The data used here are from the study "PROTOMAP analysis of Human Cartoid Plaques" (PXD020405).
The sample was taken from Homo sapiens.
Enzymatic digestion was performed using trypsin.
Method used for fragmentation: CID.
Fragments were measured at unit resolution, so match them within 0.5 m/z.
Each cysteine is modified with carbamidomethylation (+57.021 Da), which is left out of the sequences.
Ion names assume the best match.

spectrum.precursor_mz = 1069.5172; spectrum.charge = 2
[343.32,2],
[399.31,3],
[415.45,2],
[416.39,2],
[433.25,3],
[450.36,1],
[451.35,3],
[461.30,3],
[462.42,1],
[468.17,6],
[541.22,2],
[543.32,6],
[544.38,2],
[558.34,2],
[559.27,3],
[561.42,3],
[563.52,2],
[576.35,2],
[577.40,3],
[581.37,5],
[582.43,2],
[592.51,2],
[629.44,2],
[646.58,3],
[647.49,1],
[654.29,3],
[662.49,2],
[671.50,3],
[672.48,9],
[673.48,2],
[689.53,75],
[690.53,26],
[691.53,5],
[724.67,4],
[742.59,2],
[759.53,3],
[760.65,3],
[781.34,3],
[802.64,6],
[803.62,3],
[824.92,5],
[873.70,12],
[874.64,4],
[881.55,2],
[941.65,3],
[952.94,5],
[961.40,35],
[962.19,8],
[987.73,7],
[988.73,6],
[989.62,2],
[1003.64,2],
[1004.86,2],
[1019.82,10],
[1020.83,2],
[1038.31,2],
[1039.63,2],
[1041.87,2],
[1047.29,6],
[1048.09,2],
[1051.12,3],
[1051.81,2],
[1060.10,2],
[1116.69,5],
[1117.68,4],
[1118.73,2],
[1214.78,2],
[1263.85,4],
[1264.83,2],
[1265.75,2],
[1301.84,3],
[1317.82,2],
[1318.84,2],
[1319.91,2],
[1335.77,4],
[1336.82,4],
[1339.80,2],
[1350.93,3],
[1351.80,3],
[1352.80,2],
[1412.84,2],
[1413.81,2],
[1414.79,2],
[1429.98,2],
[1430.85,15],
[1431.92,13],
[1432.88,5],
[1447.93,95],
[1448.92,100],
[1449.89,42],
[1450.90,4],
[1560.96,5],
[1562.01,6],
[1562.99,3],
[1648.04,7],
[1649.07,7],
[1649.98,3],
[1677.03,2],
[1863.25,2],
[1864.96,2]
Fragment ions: 1448.92 [y13] | 689.53 [y6] | 961.40 [y17^2+] | 690.53 [b6] | 1430.85 [y13-18] | 873.70 [y8] | 672.48 [b6-18] | 802.64 [y7] | 1562.01 [y14] | 691.53 [b6 isotope] | 874.64 [b8] | 1336.82 [b12] | 759.53 [a7] | 803.62 [y7 isotope] | 1562.99 [y14 isotope] | 671.50 [y6-18] | 577.40 [b5] | 1318.84 [b12-18] | 1319.91 [b12-18 isotope] | 1003.64 [b9-18] | 673.48 [b6-18 isotope] | 592.51 [y5]
Proposed sequence: TDCLSLPSFEN(+0.98)AIPMGEKK, 85%
Mods: deamidation on N11
Formula: C92H148N22O32S2
Theoretical neutral mass: 2137.0071 Da
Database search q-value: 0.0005
Source protein: Complement factor H (CFH, P08603)
Taxon: Homo sapiens
Measured neutral mass: 2137.020 Da
Residues the ladder does not order: T1-D2, C3-S5, P7-S8, F9-N11, M15-K19